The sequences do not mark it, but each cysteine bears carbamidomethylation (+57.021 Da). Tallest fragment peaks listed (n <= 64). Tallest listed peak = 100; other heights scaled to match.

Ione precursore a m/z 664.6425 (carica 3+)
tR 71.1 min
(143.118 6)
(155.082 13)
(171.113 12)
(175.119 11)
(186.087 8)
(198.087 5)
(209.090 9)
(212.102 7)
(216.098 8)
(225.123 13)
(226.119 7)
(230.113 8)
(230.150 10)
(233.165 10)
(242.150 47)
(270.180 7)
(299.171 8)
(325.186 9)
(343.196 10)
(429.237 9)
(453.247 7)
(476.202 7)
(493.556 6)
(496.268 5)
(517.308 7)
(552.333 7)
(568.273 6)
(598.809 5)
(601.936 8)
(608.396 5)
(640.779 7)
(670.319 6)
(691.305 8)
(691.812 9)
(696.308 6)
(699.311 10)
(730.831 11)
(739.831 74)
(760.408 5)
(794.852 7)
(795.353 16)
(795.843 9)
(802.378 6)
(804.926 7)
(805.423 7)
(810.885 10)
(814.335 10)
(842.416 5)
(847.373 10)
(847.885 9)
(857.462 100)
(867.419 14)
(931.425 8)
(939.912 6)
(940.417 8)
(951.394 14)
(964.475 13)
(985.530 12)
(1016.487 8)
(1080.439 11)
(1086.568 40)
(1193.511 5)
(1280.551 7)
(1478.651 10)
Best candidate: LGQSQPTSLEHDMETYR
Confidence: firm
Competing matches: none
Mods: none
Elemental formula: C83H130N24O31S
Calculated mass: 1990.9055 Da
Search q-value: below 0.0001
Protein match: transketolase (NEMVEDRAFT_v1g162417, A7RT86)
Residues: 188-204
Protein's organism: Nematostella vectensis
Measured neutral mass: 1990.906 Da
Peaks accounted for: 143.118 (a2) | 171.113 (b2) | 175.119 (y1) | 299.171 (b3) | 476.202 (y7++) | 568.273 (y4) | 640.779 (y10++) | 691.305 (y11++) | 691.812 (y11++ 13C) | 699.311 (y5) | 730.831 (y12-H2O++) | 739.831 (y12++) | 794.852 (y13-H2O++) | 795.353 (y13-NH3++) | 814.335 (y6) | 847.373 (y14++) | 939.912 (y16++) | 940.417 (y16++ 13C) | 951.394 (y7) | 1080.439 (y8) | 1193.511 (y9) | 1280.551 (y10) | 1478.651 (y12)
Apparently also in the isolation window: IQTQPGWAGTLR, 2+, precursor 664.36. Ions: 242.150 (b2) | 343.196 (b3) | 517.308 (y5) | 760.408 (y7) | 857.462 (y8) | 1086.568 (y10)

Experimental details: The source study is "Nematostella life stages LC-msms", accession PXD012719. The biological material was derived from Nematostella vectensis. Proteolytic enzyme: trypsin. Mass spectrometer Q Exactive, fragmentation HCD.